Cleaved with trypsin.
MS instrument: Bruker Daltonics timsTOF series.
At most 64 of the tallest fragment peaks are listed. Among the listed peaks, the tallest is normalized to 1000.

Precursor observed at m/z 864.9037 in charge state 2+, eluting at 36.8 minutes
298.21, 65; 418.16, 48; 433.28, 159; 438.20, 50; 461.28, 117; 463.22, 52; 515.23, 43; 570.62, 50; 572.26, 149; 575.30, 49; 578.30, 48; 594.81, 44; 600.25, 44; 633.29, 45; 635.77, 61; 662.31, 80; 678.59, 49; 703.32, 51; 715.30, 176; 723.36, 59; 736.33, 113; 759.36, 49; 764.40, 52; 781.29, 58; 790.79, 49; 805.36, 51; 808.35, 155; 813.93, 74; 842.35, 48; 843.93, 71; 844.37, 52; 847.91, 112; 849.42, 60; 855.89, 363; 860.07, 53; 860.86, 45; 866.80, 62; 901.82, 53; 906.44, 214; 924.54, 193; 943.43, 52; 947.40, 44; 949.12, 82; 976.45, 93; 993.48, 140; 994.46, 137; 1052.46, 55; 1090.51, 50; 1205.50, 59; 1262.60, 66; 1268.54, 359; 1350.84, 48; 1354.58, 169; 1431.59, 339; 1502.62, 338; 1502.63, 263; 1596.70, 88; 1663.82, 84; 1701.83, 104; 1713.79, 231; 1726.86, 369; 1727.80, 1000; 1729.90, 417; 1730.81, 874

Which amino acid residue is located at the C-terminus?
Lysine [K].

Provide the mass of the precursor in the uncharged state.
1727.793 Da, from (m/z − 1.00728) × 2.

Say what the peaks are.
575.30 = y4, 906.44 = y7, 993.48 = y8, 1268.54 = y10, 1431.59 = y11, 1502.63 = y12, 808.35 = y13²⁺, 298.21 = b3, 461.28 = b4, 736.33 = b6, 976.45 = y8-NH3, 805.36 = b7-H2O, 433.28 = a4, 855.89 = parent-H2O²⁺

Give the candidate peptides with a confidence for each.
1. LLAYN[Deamidated]C[Carbamidomethyl]SPSFNWQK (very high, 99%)

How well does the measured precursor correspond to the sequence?
We calculate m/z 864.9061, so the error is -2.8 ppm.

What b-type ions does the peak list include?
b3, b4 and b6.

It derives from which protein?
Isocitrate lyase (aceA, P0A9G6, Escherichia coli), residues 313 to 326.